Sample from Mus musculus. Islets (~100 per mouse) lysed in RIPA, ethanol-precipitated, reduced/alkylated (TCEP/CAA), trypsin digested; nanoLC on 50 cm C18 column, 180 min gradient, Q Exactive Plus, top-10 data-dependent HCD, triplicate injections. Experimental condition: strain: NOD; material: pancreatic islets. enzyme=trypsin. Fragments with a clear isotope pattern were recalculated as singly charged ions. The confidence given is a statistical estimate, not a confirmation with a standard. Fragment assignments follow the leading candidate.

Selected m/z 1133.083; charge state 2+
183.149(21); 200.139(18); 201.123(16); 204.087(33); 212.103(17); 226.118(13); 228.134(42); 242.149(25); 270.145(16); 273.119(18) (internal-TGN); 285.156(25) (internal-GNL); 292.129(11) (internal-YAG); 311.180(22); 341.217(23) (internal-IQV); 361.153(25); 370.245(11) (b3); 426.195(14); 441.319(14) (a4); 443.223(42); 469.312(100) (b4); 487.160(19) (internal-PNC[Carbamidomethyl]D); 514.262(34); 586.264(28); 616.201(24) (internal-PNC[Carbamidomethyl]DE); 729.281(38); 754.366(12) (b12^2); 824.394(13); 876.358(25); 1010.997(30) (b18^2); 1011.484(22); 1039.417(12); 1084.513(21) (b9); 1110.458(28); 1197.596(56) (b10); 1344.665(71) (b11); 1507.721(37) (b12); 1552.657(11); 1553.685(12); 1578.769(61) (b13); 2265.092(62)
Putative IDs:
- KIQVPNC[Carbamidomethyl]DEIFYAGTGNLLL: 0.90
Formula: C102H161N25O31S | Theoretical neutral mass: 2264.1511 Da | Intensity explained: 47% | Bond coverage: 8 of 19 | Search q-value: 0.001 | Measured neutral mass: 2264.151 Da | Cleavage: one end was not made by the enzyme | Stretches of unproven order: K1-Q3, P5-E9, G14-L18